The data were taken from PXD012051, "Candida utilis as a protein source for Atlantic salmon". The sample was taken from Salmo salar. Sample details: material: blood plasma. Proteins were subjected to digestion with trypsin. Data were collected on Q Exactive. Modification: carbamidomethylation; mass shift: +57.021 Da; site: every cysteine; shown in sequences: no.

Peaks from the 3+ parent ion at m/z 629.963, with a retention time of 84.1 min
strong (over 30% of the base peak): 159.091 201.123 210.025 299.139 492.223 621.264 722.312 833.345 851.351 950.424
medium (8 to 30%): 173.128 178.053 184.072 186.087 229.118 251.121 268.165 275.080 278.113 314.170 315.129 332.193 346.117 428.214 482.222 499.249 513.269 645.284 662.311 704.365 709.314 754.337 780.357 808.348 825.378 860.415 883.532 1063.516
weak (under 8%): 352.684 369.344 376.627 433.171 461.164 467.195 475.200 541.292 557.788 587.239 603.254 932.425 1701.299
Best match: YYNAELAIVETECNAK
Est. probability: 0.99
PTMs: only the fixed ones
Elemental formula: C82H126N20O29S
Theoretical neutral mass: 1886.8720 Da
Explained intensity: 64%
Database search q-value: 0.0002
Species: Salmo salar
Cleavage: one end was not made by the enzyme
Ions assigned:
- 186.087: NA internal
- 201.123: y2-17
- 229.118: VE internal
- 275.080: CN internal
- 278.113: YN internal
- 299.139: a2
- 314.170: AEL internal
- 315.129: NAE internal
- 332.193: y3
- 346.117: CNA internal
- 428.214: NAEL internal
- 467.195: y8-17^2
- 475.200: y4-17
- 492.223: y4
- 603.254: y5-18
- 621.264: y5
- 722.312: y6
- 754.337: b6
- 808.348: b7-17
- 825.378: b7
- 833.345: y7-18
- 851.351: y7
- 932.425: y8-18
- 950.424: y8
- 1063.516: y9